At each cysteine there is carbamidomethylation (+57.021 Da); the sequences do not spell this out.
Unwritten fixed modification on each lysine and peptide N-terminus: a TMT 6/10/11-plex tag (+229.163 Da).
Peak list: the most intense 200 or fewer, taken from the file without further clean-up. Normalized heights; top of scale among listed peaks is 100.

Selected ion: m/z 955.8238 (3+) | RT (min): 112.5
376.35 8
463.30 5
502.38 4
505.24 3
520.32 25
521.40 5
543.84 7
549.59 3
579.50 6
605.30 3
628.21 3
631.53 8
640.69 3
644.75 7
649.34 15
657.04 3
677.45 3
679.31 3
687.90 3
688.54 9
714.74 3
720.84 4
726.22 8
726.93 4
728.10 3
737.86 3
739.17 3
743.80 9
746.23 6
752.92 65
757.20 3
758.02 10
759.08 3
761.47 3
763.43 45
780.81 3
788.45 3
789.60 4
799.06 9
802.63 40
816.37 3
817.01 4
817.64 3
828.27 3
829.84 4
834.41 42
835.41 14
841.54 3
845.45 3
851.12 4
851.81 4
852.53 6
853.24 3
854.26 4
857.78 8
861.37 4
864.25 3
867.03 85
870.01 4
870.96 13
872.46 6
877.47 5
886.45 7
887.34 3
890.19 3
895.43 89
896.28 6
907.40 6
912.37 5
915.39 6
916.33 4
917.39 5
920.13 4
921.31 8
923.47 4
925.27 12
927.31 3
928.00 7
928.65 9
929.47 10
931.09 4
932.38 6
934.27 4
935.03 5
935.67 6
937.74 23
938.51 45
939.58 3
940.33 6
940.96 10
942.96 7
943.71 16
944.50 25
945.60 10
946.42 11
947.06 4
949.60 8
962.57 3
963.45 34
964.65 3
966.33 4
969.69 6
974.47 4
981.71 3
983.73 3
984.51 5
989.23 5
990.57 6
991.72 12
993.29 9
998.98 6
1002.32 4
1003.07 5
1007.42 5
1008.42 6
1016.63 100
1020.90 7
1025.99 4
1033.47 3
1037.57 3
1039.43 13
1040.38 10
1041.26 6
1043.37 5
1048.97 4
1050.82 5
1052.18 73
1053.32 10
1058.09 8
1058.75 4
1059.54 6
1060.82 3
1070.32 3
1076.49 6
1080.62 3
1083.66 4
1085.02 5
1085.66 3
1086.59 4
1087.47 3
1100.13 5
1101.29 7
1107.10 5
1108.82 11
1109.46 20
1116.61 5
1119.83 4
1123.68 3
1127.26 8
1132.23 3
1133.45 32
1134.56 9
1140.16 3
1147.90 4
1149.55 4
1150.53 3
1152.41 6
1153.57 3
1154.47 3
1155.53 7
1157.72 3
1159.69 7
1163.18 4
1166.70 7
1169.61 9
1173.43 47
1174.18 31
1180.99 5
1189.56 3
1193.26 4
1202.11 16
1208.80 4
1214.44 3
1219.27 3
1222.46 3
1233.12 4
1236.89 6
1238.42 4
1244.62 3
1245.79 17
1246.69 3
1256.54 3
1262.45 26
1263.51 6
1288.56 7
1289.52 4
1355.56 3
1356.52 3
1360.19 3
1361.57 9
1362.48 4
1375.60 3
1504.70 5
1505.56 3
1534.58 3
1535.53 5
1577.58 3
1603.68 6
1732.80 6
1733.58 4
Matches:
1. LREELSEAMSEVEGLEANEGSK	confident
Calculated monoisotopic mass: 2864.4479 Da; Error: +0.6 ppm; Backbone bonds with an ion: 14 of 21; Protein: Cytohesin-2 (Cyth2, P63034); Protein positions: 36-57; Precursor neutral mass: 2864.450 Da; Order taken from the database: L1-E7, A8-M9
Interpreted peaks: 376.35 is y1, 463.30 is y2, 520.32 is y3, 521.40 is y3 iso1, 649.34 is y4, 688.54 is b10++, 743.80 is b11-H2O++, 752.92 is b11++, 763.43 is y5, 802.63 is b12++, 834.41 is y6, 835.41 is y6 iso1, 867.03 is b13++, 895.43 is b14++, 963.45 is y7, 1016.63 is b16++, 1052.18 is b17++, 1076.49 is y8, 1086.59 is b7, 1087.47 is b7 iso1, 1109.46 is b18++, 1133.45 is y9, 1134.56 is y9 iso1, 1173.43 is b19++, 1202.11 is b20++, 1245.79 is b21++, 1262.45 is y21++ or y10, 1288.56 is b9, 1289.52 is b9 iso1, 1361.57 is y11, 1362.48 is y11 iso1, 1375.60 is b10, 1504.70 is b11, 1505.56 is b11 iso1, 1732.80 is b13

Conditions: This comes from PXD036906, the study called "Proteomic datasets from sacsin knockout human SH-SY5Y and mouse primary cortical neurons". Origin (species): Mus musculus. Proteins were subjected to digestion with trypsin. The method of fragmentation was CID. Low-resolution MS/MS; allow 0.5 m/z on fragment masses.